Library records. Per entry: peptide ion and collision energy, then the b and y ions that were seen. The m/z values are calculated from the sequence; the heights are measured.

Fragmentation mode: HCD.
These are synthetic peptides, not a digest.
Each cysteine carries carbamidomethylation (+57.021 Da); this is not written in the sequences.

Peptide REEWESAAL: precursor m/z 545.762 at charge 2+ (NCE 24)
<peaks>
> 888.385  999 b7
> 959.422  699 b8
> 203.139  430 y2
> 132.102  320 y1
> 817.348  230 b6
> 730.315  170 b5
> 444.696  160 b7(2+)
> 480.215  160 b8(2+)
> 409.177  70 b6(2+)
> 601.273  50 b4
> 274.176  30 y3
> 361.208  30 y4
> 365.661  30 b5(2+)
> 415.194  30 b3
> 490.251  10 y5
</peaks>

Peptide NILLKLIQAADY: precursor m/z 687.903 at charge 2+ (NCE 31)
<peaks>
> 297.108  999 y2
> 228.134  939 b2
> 341.218  649 b3
> 182.081  599 y1
> 1147.672  240 y10
> 695.481  220 b6
> 454.302  190 b4
> 808.565  180 b7
> 1034.588  130 y9
> 368.145  120 y3
> 567.241  100 y5
> 921.504  100 y8
> 439.182  90 y4
> 936.624  80 b8
> 1193.725  80 b11
> 1078.698  70 b10
> 1007.661  60 b9
> 468.816  50 b8(2+)
> 504.334  50 b9(2+)
> 582.397  40 b5
> 680.325  30 y6
</peaks>

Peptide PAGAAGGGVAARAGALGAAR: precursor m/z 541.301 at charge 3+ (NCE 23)
<peaks>
> 727.403  999 y18(2+)
> 627.855  599 y15(2+)
> 663.373  599 y16(2+)
> 762.921  500 y19(2+)
> 169.097  200 b2
> 297.156  200 b4
> 368.193  200 b5
> 698.892  100 y17(2+)
</peaks>

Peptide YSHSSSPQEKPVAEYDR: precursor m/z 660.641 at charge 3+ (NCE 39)
<peaks>
> 849.410  999 y7
> 175.119  330 y1
> 653.289  280 y5
> 752.357  160 y6
> 453.209  110 y3
> 388.162  90 b3
> 977.505  90 y8
> 649.258  80 b6
> 753.365  80 y13(2+)
> 1106.548  80 y9
> 475.194  60 b4
> 582.252  60 y4
> 666.333  60 y11(2+)
> 425.209  50 y7(2+)
> 290.146  30 y2
> 562.226  20 b5
> 874.369  20 b8
> 1331.659  20 y11
</peaks>

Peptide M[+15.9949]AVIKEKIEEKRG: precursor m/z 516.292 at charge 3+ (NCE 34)
<peaks>
> 615.364  999 y10(2+)
> 618.321  869 y5
> 558.822  759 y9(2+)
> 664.898  689 y11(2+)
> 489.278  549 y4
> 731.405  500 y6
> 700.417  400 y12(2+)
> 219.080  390 b2
> 360.235  380 y3
> 318.148  370 b3
> 559.327  350 b5
> 988.542  280 y8
> 859.500  260 y7
> 494.775  190 y8(2+)
> 366.206  160 y6(2+)
> 430.253  160 y7(2+)
> 1116.637  80 y9
> 232.140  50 y2
> 465.278  50 b8(2+)
> 688.370  40 b6
> 816.465  30 b7
> 309.664  20 y5(2+)
> 408.736  20 b7(2+)
> 431.232  20 b4
> 1229.721  20 y10
> 529.799  10 b9(2+)
</peaks>

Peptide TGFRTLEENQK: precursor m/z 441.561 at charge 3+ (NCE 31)
<peaks>
> 611.315  999 y10(2+)
> 582.804  480 y9(2+)
> 147.113  300 y1
> 647.299  150 y5
> 159.076  130 b2
> 518.257  120 y4
> 389.214  110 y3
> 509.270  60 y8(2+)
> 563.294  60 b5
> 676.378  60 b6
> 275.171  50 y2
> 805.420  40 b7
> 462.246  30 b4
> 338.692  20 b6(2+)
> 380.695  20 y6(2+)
> 861.431  20 y7
> 1048.506  20 b9
> 195.111  10 y3(2+)
> 282.150  10 b5(2+)
</peaks>

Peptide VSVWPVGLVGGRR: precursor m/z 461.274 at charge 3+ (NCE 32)
<peaks>
> 455.783  999 y9(2+)
> 548.822  480 y10(2+)
> 641.873  410 y12(2+)
> 598.357  210 y11(2+)
> 187.108  90 b2
> 175.119  80 y1
> 714.437  60 y7
> 910.558  60 y9
> 357.722  50 y7(2+)
> 407.256  50 y8(2+)
> 445.263  30 y4
> 544.331  30 y5
> 472.255  20 b4
> 657.415  20 y6
> 813.505  20 y8
</peaks>

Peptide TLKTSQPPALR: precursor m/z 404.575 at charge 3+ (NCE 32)
<peaks>
> 456.293  999 y4
> 553.346  589 y5
> 277.176  250 y5(2+)
> 175.119  180 y1
> 359.240  140 y3
> 228.650  100 y4(2+)
> 215.139  90 b2
> 659.372  70 b6
> 444.282  50 b4
> 499.293  50 y9(2+)
> 288.203  40 y2
> 343.234  40 b3
> 869.484  40 y8
> 531.314  30 b5
> 768.436  30 y7
> 853.478  20 b8
> 681.404  10 y6
</peaks>

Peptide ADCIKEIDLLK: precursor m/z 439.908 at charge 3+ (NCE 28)
<peaks>
> 623.839  999 y10(2+)
> 566.326  689 y9(2+)
> 147.113  200 y1
> 488.308  180 y4
> 730.435  180 y6
> 858.529  180 y7
> 187.071  170 b2
> 373.281  140 y3
> 260.197  120 y2
> 347.102  90 b3
> 429.768  90 y7(2+)
> 486.310  90 y8(2+)
> 601.392  90 y5
> 717.324  70 b6
> 971.614  60 y8
> 945.435  40 b8
> 473.221  10 b8(2+)
</peaks>

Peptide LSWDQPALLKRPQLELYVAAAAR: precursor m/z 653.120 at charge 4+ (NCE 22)
<peaks>
> 803.785  999 y21(3+)
> 832.796  538 y22(3+)
> 201.123  307 b2
> 459.267  307 y5
> 741.758  307 y20(3+)
> 388.230  154 y4
> 1026.568  154 b17(2+)
> 558.336  102 y6
> 684.714  102 b17(3+)
> 317.193  77 y3
> 703.416  77 y19(3+)
> 717.737  77 b18(3+)
> 230.137  51 y5(2+)
> 279.672  51 y6(2+)
> 660.730  51 y18(3+)
> 945.036  51 b16(2+)
> 1076.102  51 b18(2+)
> 1076.610  51 y10
> 721.399  26 y7
> 741.416  26 b19(3+)
</peaks>